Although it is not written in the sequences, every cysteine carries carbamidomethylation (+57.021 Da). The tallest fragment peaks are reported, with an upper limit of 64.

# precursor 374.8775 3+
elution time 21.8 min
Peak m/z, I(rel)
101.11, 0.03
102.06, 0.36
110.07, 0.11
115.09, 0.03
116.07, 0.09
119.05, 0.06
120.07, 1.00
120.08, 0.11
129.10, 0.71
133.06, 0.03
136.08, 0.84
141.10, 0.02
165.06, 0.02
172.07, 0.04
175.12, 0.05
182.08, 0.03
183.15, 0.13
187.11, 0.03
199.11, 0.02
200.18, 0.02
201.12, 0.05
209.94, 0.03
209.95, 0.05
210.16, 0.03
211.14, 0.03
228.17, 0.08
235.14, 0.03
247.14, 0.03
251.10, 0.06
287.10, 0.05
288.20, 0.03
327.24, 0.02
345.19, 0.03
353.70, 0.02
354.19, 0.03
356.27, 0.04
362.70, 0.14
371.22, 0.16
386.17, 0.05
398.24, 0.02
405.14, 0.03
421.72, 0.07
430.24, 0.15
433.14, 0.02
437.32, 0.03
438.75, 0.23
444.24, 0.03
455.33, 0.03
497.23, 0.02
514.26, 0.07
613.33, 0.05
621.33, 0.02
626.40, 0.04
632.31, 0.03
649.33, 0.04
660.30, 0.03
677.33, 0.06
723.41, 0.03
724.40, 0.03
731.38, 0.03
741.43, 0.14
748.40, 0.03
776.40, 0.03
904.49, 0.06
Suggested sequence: KVKVGNDYVT
ID confidence: 99%
Lower-ranked matches: -
Mods: none
Chemical formula: C50H83N13O16
Matched intensity: 55%
Cleavages seen: 7 of 9
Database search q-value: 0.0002
Measured neutral mass: 1121.611 Da
Peak assignments:
* 101.11 = a1
* 102.06 = y1-H2O
* 120.07 = y1
* 136.08 = imm. Y
* 172.07 = int. GN
* 200.18 = a2
* 201.12 = y2-H2O
* 210.16 = b2-H2O
* 211.14 = b2-NH3
* 228.17 = b2
* 287.10 = int. GND
* 327.24 = int. VKV
* 356.27 = b3
* 362.70 = b7-NH3(2+)
* 371.22 = b7(2+)
* 386.17 = int. VGND
* 437.32 = b4-H2O
* 444.24 = b8-NH3(2+)
* 455.33 = b4
* 626.40 = b6
* 723.41 = b7-H2O
* 724.40 = b7-NH3
* 741.43 = b7
* 904.49 = b8

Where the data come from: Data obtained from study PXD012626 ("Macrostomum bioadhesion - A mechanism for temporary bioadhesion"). Organism of origin: Macrostomum lignano. Sample conditions: strain: DV1; material: tail tissue; extract: deglycosylated. Cleaved with Lys-N. Precursors were fragmented using HCD; instrument: Q Exactive.